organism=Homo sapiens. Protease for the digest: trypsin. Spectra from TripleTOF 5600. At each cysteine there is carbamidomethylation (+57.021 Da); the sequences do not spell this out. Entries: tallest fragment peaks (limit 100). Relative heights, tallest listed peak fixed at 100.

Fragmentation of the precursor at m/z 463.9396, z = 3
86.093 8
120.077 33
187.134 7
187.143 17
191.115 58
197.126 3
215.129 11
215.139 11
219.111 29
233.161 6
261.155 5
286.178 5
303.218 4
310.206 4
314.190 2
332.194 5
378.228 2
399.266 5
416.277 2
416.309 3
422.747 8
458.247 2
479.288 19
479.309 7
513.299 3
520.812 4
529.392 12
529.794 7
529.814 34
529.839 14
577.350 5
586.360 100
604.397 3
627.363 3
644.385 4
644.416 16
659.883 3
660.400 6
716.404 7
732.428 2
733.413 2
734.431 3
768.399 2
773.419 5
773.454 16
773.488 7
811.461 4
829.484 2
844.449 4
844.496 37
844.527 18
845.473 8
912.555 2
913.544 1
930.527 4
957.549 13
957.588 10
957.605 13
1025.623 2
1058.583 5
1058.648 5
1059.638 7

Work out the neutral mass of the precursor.
Multiplying (m/z − 1.00728) by 3 gives a neutral mass of 1388.797 Da.

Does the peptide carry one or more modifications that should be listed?
The answer is no.

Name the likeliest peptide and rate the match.
AFLTLAEDILRK
Conf.: 0.99

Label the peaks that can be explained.
internal LT-CO (187.143); a2+ (191.115); internal LT (215.139); b2+ (219.111); internal TLA (286.178); y2+ (303.218); b3-H2O+ (314.190); b3+ (332.194); y6-H2O++ (378.228); y3-NH3+ (399.266); y7++ (422.747); y8++ (479.288); y9-H2O++ (520.812); y4+ (529.392); y9++ (529.814); y10-H2O++ (577.350); y10++ (586.360); y5+ (644.416); y11++ (659.883); y6+ (773.454); y7+ (844.496); y8+ (957.588)

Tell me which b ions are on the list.
b2 and b3.